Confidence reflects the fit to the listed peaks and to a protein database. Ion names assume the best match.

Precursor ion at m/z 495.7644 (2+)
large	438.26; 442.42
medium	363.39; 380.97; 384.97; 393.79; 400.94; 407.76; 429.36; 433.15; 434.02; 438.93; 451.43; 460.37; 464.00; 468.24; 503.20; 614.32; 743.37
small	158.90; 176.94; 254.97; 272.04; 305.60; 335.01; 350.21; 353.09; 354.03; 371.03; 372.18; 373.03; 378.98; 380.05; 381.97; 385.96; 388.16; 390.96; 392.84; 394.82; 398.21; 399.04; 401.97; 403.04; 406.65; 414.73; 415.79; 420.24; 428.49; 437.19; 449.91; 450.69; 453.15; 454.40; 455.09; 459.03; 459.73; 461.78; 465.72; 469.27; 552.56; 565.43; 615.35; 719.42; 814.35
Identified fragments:
m/z 176.94: y2
m/z 719.42: y7
m/z 438.26: y8++
m/z 272.04: b2
m/z 384.97: b3
m/z 614.32: b5
m/z 743.37: b6
m/z 372.18: b6++
m/z 814.35: b7
m/z 407.76: b7++
m/z 451.43: b8++
m/z 429.36: y8-H2O++
m/z 254.97: b2-NH3
m/z 468.24: b4-H2O
m/z 442.42: b8-H2O++
m/z 385.96: b3 iso1
m/z 615.35: b5 iso1
Suggested sequence: DRITKEASA [99%]
Formula: C40H71N13O16
Calculated monoisotopic mass: 989.5142 Da
Explained intensity: 49%
Backbone bonds with an ion: 7 of 8
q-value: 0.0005
Protein match: Homocitrate synthase, mitochondrial (lys4, Q9Y823)
Neutral mass: 989.514 Da
Stretches of unproven order: T4-K5

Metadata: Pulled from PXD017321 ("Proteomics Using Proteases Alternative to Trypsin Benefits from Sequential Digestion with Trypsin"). Sample from Schizosaccharomyces pombe OY26. Conditions of this sample: strain: oy26; material: whole cell lysate; extract: in-gel digest with AspN. The proteins underwent Asp-N digestion. Data were collected with CID fragmentation on LTQ Orbitrap Elite. Expect fragment mass errors of up to 0.5 m/z.